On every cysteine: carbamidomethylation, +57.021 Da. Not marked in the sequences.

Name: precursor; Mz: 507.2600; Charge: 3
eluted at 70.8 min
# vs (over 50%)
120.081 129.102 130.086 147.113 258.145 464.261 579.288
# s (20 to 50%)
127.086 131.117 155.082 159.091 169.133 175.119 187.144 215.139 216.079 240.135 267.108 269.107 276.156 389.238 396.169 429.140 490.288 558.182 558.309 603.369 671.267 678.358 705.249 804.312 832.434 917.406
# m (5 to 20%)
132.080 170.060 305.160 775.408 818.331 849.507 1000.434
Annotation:
147.113  y1
276.156  y2
389.238  y3
490.288  y4
603.369  y5
849.507  y7
558.309  y9(2+)
671.267  b5
818.331  b6
917.406  b7
129.102  y1-H2O
130.086  y1-NH3
258.145  y2-H2O
429.140  CMH internal
558.182  CMHE internal
120.081  F immonium
Match: ICMHEFVLTLEK 0.99
Chemical formula: C68H110N16O19S2 | Calculated mass: 1518.7575 Da | Error: +0.5 ppm | Intensity explained: 46% | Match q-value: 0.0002 | Source protein: Probable glycine dehydrogenase (decarboxylating) subunit 2 (gcvPB, P62031) | Protein positions: 369-380 | Observed mass: 1518.758 Da | Stretches of unproven order: I1-M3, H4-E5

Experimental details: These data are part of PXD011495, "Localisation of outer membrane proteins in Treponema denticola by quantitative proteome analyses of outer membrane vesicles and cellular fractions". Species sampled: Treponema denticola ATCC 35405. Sample conditions: strain: ATCC 35405. Digestion of the proteins employed trypsin. The instrument used was Q Exactive.